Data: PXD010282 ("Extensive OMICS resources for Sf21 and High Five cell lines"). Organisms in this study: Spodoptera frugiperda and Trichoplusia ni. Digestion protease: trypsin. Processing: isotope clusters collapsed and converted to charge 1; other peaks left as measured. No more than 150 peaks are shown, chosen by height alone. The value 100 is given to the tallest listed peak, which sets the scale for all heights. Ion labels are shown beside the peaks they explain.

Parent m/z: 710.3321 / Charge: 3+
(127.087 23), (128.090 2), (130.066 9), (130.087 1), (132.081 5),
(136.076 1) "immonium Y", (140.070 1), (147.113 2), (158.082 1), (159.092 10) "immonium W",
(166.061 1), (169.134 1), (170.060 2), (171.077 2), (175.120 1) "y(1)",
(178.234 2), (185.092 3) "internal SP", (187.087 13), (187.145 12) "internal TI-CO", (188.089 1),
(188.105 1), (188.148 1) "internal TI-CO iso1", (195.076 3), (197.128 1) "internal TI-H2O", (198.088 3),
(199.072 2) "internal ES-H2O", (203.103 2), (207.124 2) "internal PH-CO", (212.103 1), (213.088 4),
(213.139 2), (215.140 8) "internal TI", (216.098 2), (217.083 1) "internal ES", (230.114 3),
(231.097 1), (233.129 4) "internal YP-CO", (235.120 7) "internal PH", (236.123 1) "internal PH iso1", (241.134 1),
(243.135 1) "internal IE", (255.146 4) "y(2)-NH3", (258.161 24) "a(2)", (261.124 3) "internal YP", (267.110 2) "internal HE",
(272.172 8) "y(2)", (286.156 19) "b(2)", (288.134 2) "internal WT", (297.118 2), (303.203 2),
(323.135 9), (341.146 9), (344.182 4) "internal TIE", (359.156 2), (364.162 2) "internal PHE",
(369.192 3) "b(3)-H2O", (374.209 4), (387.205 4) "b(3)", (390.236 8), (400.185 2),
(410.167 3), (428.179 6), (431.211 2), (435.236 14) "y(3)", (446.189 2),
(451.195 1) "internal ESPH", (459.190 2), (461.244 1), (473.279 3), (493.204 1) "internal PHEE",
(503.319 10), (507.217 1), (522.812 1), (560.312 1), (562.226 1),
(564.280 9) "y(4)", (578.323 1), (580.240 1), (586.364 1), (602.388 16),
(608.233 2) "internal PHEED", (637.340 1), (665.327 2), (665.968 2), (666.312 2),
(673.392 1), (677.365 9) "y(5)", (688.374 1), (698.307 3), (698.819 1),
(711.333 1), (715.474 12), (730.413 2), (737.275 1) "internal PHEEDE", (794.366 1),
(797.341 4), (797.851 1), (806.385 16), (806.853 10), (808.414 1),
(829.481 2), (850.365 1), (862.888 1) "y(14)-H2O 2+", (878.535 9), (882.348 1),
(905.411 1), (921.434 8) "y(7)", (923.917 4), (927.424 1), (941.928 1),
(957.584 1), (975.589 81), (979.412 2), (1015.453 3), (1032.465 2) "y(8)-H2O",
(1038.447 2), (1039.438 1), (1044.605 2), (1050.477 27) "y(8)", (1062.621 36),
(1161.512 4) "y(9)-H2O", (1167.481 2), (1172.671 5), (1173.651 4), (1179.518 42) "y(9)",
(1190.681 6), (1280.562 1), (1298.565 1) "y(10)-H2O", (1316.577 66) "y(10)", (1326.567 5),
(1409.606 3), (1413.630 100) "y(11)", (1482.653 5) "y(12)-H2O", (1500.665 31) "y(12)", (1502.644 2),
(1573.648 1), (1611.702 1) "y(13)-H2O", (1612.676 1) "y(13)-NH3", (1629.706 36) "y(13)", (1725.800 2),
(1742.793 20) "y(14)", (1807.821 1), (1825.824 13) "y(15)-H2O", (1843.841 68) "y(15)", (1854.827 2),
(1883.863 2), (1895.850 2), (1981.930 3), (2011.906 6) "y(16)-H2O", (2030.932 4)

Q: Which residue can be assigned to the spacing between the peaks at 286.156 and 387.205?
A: Gap 101.049: threonine (T), residue mass 101.048.

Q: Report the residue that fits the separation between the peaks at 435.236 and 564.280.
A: Gap of 129.044 observed, consistent with residue mass 129.043 for glutamate (E).

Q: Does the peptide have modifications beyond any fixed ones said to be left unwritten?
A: None.

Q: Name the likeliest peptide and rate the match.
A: VWTIESPHEEDEIEYPR (95%)